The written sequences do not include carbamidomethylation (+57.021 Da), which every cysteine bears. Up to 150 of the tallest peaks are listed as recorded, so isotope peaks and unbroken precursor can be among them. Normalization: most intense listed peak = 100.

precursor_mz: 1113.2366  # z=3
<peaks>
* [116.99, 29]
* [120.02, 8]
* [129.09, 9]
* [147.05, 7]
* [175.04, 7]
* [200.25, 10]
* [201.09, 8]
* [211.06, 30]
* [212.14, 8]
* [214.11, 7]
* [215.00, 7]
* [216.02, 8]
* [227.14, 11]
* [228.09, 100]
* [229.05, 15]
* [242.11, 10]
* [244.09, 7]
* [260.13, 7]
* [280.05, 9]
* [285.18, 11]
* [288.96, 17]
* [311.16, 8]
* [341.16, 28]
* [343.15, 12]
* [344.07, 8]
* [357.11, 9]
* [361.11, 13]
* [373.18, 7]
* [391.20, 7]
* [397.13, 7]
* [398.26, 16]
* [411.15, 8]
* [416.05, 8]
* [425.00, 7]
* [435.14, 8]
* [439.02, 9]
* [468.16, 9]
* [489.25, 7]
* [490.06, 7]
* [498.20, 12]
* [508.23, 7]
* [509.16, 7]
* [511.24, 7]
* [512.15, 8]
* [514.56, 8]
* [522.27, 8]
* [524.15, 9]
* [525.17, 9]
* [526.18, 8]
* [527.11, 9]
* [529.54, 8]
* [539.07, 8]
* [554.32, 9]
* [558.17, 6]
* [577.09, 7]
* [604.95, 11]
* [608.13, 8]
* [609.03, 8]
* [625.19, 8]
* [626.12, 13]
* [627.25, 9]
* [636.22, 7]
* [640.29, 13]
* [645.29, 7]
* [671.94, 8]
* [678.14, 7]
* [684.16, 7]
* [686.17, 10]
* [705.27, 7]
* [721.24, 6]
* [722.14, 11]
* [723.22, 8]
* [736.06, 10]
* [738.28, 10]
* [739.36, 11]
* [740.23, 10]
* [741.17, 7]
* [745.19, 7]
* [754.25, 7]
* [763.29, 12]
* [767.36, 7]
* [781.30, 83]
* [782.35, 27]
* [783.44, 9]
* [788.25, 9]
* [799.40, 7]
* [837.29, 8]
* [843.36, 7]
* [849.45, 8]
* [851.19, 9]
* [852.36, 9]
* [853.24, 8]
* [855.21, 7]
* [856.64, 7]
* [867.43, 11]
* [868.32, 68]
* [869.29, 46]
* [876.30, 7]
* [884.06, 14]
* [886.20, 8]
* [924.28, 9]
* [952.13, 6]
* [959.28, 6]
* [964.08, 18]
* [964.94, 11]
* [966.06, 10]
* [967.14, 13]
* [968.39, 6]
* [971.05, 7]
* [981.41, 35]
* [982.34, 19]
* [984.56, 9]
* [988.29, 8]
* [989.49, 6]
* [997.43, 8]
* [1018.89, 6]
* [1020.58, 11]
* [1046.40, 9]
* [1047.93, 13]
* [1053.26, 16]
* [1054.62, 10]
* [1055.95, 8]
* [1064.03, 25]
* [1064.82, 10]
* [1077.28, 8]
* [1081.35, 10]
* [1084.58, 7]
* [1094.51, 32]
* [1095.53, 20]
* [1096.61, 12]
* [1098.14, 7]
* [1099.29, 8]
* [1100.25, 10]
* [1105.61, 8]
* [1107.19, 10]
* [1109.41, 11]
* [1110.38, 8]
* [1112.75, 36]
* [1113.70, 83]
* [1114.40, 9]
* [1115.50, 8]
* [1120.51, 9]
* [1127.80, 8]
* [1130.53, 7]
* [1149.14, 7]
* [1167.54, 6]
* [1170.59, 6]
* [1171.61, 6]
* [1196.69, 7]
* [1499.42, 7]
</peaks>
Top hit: VQLSNTLQDVLSICQSNDDILLSPGEHTIK
Chance of being right: 99%
Theoretical neutral mass: 3336.6871 Da; Precursor mass error: +0.3 ppm; Matched intensity: 36%; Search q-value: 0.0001; Protein's organism: Drosophila melanogaster; Observed mass: 3336.688 Da
Fragment assignments:
y1: 147.05
b2: 228.09
y2-18: 242.11
y2: 260.13
b3: 341.16
y3-18: 343.15
y3: 361.11
y7^2: 391.20
b4-17: 411.15
y4: 498.20
b5-18: 524.15
b6-18: 625.19
y5: 627.25
y6: 684.16
b7-18: 738.28
y7-18: 763.29
y7: 781.30
y7 iso1: 782.35
y8: 868.32
y8 iso1: 869.29
y16^2: 884.06
y17^2: 964.08
y9: 981.41
y18^2: 1020.58
y19^2: 1064.03
y10: 1094.51
y10 iso1: 1095.53
prec-18^3: 1107.19
y20^2: 1120.51

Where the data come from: Organisms in this study: Drosophila melanogaster and Homo sapiens. Sample conditions: strain: S2. Protease for the digest: trypsin. Source instrument: Orbitrap Fusion. Fragment m/z values are accurate only to about 0.5.